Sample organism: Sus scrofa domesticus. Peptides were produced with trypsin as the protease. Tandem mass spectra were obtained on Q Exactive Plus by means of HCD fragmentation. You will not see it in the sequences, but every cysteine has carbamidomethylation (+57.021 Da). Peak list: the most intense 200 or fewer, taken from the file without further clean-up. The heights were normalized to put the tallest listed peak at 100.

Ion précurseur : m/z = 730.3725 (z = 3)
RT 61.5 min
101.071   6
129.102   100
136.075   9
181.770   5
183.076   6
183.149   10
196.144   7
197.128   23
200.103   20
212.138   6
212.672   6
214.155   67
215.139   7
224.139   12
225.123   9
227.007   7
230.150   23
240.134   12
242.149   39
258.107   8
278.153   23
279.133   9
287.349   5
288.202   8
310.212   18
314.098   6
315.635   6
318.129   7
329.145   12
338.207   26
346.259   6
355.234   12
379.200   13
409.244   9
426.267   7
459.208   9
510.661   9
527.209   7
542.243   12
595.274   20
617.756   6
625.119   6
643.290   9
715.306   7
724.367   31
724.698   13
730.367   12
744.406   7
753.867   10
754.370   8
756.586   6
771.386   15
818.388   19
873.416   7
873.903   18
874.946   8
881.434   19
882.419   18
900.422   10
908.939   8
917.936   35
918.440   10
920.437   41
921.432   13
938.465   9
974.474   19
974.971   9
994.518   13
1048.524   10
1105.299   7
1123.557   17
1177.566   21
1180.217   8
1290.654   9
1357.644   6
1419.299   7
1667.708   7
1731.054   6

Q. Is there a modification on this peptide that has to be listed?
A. No, nothing to report.

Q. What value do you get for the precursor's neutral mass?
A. 2188.096 Da, i.e. (m/z − 1.00728) × 3.

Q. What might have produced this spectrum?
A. QLIAQESEIEKPIDSETKM (confidence 99%)

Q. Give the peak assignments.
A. a1 101.071; internal AQ 200.103; internal TK-H2O 212.138; a2 214.155; b2-H2O 224.139; b2-NH3 225.123; internal TK 230.150; b2 242.149; internal QE 258.107; y2 278.153; internal SET 318.129; internal AQE 329.145; b3-NH3 338.207; b3 355.234; y3 379.200; b4-NH3 409.244; b4 426.267; internal ESEI 459.208; internal PIDSE 542.243; y5 595.274; internal PIDSET 643.290; precursor-H2O(3+) 724.367; precursor-H2O(3+) isotope 724.698; precursor(3+) 730.367; y13(2+) 753.867; y13(2+) isotope 754.370; y14(2+) 818.388; y15-H2O(2+) 873.416; y15-NH3(2+) 873.903; b8-H2O 881.434; y15(2+) 882.419; y16-H2O(2+) 908.939; y16(2+) 917.936; y16(2+) isotope 918.440; y8 920.437; y17(2+) 974.474; y17(2+) isotope 974.971; b9-H2O 994.518; y9 1048.524; b10-H2O 1123.557; y10 1177.566; y11 1290.654

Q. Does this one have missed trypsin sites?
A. n = 1; after K18.

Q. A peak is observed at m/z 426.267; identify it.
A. At m/z 426.267: b4, corresponding to the first 4 residues (QLIA), charge 1+.